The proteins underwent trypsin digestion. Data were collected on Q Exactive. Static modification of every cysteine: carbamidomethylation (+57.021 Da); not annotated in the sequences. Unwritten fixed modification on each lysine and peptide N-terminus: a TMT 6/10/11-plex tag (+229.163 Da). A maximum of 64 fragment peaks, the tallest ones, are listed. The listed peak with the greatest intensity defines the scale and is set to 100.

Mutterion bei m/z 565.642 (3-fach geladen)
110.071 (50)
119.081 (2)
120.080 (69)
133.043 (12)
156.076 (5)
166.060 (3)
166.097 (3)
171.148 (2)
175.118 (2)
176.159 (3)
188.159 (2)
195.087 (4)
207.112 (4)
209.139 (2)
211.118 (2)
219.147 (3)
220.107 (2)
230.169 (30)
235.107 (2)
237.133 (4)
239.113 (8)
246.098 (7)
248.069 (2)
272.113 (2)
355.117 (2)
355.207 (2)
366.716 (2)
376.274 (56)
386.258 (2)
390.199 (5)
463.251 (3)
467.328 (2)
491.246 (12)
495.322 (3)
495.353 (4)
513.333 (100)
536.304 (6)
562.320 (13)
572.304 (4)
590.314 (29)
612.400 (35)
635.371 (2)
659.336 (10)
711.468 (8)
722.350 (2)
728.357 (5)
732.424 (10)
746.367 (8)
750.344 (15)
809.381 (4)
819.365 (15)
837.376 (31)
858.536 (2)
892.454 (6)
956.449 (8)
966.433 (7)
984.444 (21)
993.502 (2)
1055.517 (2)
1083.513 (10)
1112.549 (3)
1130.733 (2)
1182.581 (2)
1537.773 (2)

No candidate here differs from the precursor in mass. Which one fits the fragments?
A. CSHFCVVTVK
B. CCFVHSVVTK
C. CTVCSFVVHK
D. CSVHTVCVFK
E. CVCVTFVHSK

C - CTVCSFVVHK. How many b and y ions does each candidate match? 2 for A, 2 for B, 13 for C, 2 for D and 2 for E.

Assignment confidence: 99%
Peak labels: [(376.274, "y1"), (513.333, "y2"), (612.400, "y3"), (711.468, "y4"), (858.536, "y5"), (390.199, "b1"), (491.246, "b2"), (590.314, "b3"), (750.344, "b4"), (837.376, "b5"), (984.444, "b6"), (1083.513, "b7"), (1182.581, "b8"), (495.322, "y2-H2O"), (572.304, "b3-H2O"), (819.365, "b5-H2O"), (966.433, "b6-H2O"), (463.251, "a2"), (562.320, "a3"), (722.350, "a4"), (809.381, "a5"), (956.449, "a6"), (1055.517, "a7"), (207.112, "int. SF-CO"), (209.139, "int. VH-CO"), (235.107, "int. SF"), (237.133, "int. VH"), (248.069, "int. CS"), (110.071, "imm(H)"), (120.080, "imm(F)"), (133.043, "imm(C(cam))"), (230.169, "intact tag")]